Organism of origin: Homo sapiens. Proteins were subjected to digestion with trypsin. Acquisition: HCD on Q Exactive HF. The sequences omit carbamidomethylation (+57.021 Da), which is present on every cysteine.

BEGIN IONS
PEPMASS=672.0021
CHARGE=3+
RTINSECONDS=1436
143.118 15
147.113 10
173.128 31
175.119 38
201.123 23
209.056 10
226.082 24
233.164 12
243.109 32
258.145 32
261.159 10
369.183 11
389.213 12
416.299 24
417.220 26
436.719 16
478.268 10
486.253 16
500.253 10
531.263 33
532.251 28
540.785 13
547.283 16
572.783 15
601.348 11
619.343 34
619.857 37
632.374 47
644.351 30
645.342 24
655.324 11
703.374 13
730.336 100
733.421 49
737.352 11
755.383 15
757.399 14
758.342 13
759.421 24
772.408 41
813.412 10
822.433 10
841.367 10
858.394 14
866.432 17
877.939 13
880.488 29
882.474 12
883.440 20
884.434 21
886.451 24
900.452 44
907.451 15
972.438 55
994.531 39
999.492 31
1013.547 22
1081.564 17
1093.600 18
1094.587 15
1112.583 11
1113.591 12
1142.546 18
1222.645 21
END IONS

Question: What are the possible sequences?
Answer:
#1 NQEEYKEVNFTSELRK | very strong, 99%

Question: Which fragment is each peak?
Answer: 147.113 = y1; 226.082 = b2-NH3; 243.109 = b2; 416.299 = y3; 632.374 = y5; 733.421 = y6; 757.399 = y12(2+); 813.412 = y13-NH3(2+); 877.939 = y14-NH3(2+); 880.488 = y7; 886.451 = y14(2+); 994.531 = y8; 1093.600 = y9; 1222.645 = y10

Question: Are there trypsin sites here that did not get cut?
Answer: The number of missed sites is 2: after K6 and R15.

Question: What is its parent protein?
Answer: Targeting protein for Xklp2 (TPX2, Q9ULW0), residues 274 to 289.

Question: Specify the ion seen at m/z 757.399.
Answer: The peak at m/z 757.399 comes from y12(2+), that is, the last 12 residues (YKEVNFTSELRK), charge 2+.